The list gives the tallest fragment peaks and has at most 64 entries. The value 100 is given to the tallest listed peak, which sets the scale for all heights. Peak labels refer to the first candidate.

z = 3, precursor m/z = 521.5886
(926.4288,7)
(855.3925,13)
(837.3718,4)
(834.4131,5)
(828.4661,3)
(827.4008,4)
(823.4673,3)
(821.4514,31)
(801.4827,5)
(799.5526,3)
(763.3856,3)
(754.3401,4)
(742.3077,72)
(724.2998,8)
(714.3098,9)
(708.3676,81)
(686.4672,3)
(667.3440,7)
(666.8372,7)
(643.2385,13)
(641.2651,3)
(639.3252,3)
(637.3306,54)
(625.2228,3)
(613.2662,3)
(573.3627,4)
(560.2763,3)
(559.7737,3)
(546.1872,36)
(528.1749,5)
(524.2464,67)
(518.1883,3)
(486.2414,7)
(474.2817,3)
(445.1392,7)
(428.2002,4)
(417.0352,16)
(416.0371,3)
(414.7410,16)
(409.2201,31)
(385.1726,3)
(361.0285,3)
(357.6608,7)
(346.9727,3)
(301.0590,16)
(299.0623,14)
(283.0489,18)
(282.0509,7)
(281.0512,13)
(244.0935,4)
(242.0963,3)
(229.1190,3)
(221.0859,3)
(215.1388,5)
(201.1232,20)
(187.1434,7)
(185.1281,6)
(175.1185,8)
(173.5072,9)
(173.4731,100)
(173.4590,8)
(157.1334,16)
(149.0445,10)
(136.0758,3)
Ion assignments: 708.3676 is y6, 742.3077 is b7, 524.2464 is y4, 637.3306 is y5, 546.1872 is b5, 409.2201 is y3, 821.4514 is y7, 201.1232 is ID-28 internal, 157.1334 is IA-28 internal, 643.2385 is b6, 855.3925 is b8, 714.3098 is a7, 175.1185 is y1, 724.2998 is b7-18, 926.4288 is b9, 445.1392 is PADC(cm) internal, 185.1281 is IA internal, 528.1749 is b5-18, 827.4008 is a8, 385.1726 is b4, 229.1190 is ID internal, 625.2228 is b6-18, 518.1883 is a5
Interpretation: TPADC(cm)PVIAIDSFR [0.98]
Elemental formula: C68H107N17O23S; Precursor error: -0.4 ppm; Share of listed intensity explained: 59%; Precursor neutral mass: 1561.744 Da

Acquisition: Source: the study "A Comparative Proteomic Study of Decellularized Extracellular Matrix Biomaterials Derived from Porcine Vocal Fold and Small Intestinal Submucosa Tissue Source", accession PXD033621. Species: Sus scrofa. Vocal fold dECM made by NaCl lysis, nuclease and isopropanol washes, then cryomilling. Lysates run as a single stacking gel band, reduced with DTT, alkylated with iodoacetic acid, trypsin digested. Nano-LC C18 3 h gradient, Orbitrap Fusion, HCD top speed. Sample details: material: vocal fold; treatment: decellularized. The protease used was trypsin. These spectra were measured on Orbitrap Fusion.